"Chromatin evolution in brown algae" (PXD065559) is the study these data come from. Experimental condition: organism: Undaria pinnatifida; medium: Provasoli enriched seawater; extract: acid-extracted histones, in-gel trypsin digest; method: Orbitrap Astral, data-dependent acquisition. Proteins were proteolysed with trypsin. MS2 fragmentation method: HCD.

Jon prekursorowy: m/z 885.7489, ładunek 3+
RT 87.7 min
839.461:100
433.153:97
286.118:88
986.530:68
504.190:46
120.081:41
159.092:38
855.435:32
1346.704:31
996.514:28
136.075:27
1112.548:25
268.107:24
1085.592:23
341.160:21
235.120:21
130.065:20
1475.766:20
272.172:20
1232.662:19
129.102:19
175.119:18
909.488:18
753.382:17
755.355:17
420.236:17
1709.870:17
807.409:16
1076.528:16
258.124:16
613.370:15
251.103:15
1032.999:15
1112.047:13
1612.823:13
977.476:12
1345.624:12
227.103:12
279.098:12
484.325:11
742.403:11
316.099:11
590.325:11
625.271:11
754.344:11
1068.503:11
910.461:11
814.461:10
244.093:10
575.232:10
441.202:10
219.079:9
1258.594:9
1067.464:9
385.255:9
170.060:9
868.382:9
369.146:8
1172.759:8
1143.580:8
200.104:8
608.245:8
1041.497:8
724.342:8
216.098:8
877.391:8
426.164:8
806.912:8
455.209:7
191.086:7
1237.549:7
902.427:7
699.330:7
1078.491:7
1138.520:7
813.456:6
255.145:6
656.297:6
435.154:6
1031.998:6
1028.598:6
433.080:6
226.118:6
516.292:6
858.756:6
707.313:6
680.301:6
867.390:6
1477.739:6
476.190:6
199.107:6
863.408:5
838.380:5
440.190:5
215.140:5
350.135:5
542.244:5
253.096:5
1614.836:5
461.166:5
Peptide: [+27.9949]-AWM[+15.9949]AAQDQPHENFVFPEEVLPR
How sure: 0.90
Mods: formylation on the N-terminus and oxidation on M3
Bonds covered: 18 of 21
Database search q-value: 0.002
Peak identities: y7 839.461, b3 433.153, b2 286.118, y8 986.530, b4 504.190, imm. F 120.081, imm. W 159.092, y14^2+ 855.435, y11 1346.704, y19^2+ 13C 1112.548, b2-H2O 268.107, y9 1085.592, int PH 235.120, y12 1475.766, y2 272.172, y10 1232.662, y1 175.119, y7^2+ 420.236, y14 1709.870, y18^2+ 1076.528, a2 258.124, y5 613.370, y19^2+ 1112.047, y13 1612.823, int PE 227.103, y4 484.325, y6 742.403, int PHENF 625.271, y15-H2O^2+ 910.461, int QD 244.093, b5 575.232, int M[+15.9949]A 219.079, y3 385.255, int AQ 200.104, int PHENFV 724.342, int QD-CO 216.098, y13^2+ 806.912, int M[+15.9949]A-CO 191.086, y2-NH3 255.145, y17-H2O^2+ 1031.998, int QP 226.118, int PE-CO 199.107, b4-CH4SO 440.190